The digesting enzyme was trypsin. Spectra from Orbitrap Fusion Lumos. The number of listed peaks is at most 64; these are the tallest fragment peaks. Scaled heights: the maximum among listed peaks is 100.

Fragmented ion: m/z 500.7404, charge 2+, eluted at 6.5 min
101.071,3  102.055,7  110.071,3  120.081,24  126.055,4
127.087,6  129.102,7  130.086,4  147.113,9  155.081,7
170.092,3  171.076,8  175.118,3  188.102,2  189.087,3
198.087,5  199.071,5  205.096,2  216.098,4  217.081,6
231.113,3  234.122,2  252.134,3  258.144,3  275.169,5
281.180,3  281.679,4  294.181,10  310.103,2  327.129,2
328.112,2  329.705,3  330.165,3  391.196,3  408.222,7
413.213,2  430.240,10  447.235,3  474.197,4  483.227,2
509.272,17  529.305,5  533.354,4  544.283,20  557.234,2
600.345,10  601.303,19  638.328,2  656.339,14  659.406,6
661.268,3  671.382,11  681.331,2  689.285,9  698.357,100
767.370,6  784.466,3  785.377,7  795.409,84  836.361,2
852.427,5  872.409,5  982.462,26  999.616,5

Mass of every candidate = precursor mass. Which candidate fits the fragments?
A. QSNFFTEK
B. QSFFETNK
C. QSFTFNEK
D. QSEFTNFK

D, that is, QSEFTNFK. Match counts for b and y ions: 4 for A, 4 for B, 4 for C and 8 for D.

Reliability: 0.99
Marked peaks: y1 147.113 | y2 294.181 | y3 408.222 | y4 509.272 | y5 656.339 | y6 785.377 | y7 872.409 | b2 216.098 | y1-H2O 129.102 | y1-NH3 130.086 | y3-NH3 391.196 | y5-H2O 638.328 | y6-H2O 767.370 | b2-H2O 198.087 | b2-NH3 199.071 | b3-H2O 327.129 | b3-NH3 328.112 | b4-H2O 474.197 | b6-H2O 689.285 | b7-H2O 836.361 | a1 101.071 | a2 188.102 | Imm-E 102.055 | Imm-F 120.081
Another precursor seems to contribute: TDLAAVPASR, charge 2, m/z 500.78; its peaks: y1 175.118 | b2 217.081 | b3 330.165 | y4 430.240 | y5 529.305 | y6 600.345 | y7 671.382 | y8 784.466